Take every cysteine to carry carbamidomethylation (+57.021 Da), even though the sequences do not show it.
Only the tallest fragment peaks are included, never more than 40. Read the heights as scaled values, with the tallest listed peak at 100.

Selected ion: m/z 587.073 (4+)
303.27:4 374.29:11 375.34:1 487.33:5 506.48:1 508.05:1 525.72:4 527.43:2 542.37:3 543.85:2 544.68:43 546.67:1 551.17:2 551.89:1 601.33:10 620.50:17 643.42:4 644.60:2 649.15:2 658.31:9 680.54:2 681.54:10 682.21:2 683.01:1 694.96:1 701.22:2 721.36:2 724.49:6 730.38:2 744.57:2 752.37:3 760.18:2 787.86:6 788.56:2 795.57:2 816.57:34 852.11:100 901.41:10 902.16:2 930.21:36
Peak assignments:
303.27 → y2 +QR
374.29 → y3 +A
487.33 → y4 +L
643.42 → y6 +VG
542.37 → y16+++
752.37 → b14++
787.86 → b15++ +A
816.57 → b16++ +G
544.68 → b16+++
852.11 → b17++ +A
901.41 → b18++ +V
601.33 → b18+++
930.21 → b19++ +G
620.50 → b19+++
658.31 → b20+++ or b12-H2O++
375.34 → y3 isotope
644.60 → y6 isotope
First choice: IAM[Oxidation]GAFDRTRPTVAAGAVGLAQR
Probability correct: 0.99
Modifications: oxidation on M3
Formula: C100H169N33O30S
Explained intensity: 84%
Cleavages seen: 9 of 22
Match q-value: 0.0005
Source protein: Medium-chain specific acyl-CoA dehydrogenase, mitochondrial (Acadm, P45952)
Protein's organism: Mus musculus
Precursor neutral mass: 2344.263 Da
Order taken from the database: I1-D7, R8-A14, Q22-R23

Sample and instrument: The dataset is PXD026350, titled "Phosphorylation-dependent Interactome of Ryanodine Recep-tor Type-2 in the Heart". The analysed material came from Mus musculus. Sample details: material: heart ventricle lysate. Cleavage enzyme: trypsin. These are CID spectra acquired on LTQ Orbitrap Discovery. Low-resolution MS/MS; allow 0.5 m/z on fragment masses.